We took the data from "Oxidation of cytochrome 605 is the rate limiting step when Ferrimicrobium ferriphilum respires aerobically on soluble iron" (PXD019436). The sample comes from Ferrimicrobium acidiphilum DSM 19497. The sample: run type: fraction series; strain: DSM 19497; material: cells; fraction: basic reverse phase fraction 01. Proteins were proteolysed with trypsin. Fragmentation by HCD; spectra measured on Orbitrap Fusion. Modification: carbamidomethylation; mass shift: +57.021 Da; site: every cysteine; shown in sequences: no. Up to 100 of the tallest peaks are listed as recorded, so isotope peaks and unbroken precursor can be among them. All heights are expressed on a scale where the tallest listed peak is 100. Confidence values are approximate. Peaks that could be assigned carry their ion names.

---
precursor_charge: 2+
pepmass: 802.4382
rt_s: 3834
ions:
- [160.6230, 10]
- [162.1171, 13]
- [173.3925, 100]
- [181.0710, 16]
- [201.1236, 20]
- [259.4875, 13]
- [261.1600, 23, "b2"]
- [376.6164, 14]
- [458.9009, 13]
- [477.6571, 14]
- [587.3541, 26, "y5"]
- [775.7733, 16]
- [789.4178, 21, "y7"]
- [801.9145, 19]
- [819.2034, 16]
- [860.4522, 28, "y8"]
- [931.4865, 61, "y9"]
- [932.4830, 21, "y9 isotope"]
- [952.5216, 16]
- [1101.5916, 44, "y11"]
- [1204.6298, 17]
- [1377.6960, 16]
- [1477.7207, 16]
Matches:
1) FILEGIAASN(deam)GLELR: 90%
Mods: deamidation on N10
Mass error: +0.1 ppm
Explained intensity: 40%
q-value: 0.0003
From protein: Kynureninase (kynU, A0A0D8FX77)
Location: 131-145
Taxon: Ferrimicrobium acidiphilum
Neutral mass: 1602.862 Da